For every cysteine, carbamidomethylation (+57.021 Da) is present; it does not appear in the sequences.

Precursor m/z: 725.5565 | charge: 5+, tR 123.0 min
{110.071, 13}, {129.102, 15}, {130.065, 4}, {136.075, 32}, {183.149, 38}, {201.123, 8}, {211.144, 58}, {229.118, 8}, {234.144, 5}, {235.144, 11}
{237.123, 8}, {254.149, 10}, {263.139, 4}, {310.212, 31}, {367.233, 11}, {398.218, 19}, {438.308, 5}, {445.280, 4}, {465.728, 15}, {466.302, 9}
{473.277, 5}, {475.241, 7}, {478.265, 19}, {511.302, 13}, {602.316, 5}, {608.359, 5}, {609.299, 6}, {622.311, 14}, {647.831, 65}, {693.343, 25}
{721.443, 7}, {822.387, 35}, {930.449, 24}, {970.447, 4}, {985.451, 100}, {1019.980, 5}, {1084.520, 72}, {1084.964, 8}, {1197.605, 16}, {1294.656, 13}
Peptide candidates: {"IFHLPLQEDTYVEVDLEHEWTVPSHMPFSK": "90%"}
Mass error: +0.5 ppm
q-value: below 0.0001
Organism: Mus musculus
Order taken from the database: I1-H3, Q7-V12, D15-V22, P23-H25, P27-F28, S29-K30
Peak labels:
mz,ion
234.144,y2
478.265,y4
609.299,y5
930.449,y8
465.728,y8²⁺
970.447,y16²⁺
1019.980,y17²⁺
1084.520,y18²⁺
398.218,b3
511.302,b4
608.359,b5
721.443,b6
129.102,y1-H2O
110.071,imm H
136.075,imm Y
Probable co-eluting peptide: GVPLVYEAFNWR (2+, m/z 725.88): b3 254.149, b4 367.233, b5 466.302, y3 475.241, y4 622.311, y5 693.343, y6 822.387, y7 985.451, y9 1197.605, y10 1294.656

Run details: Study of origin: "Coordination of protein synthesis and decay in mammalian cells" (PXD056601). The biological material was derived from Mus musculus. The digestion used trypsin. The instrument was Orbitrap Exploris 480, and the fragmentation method was HCD.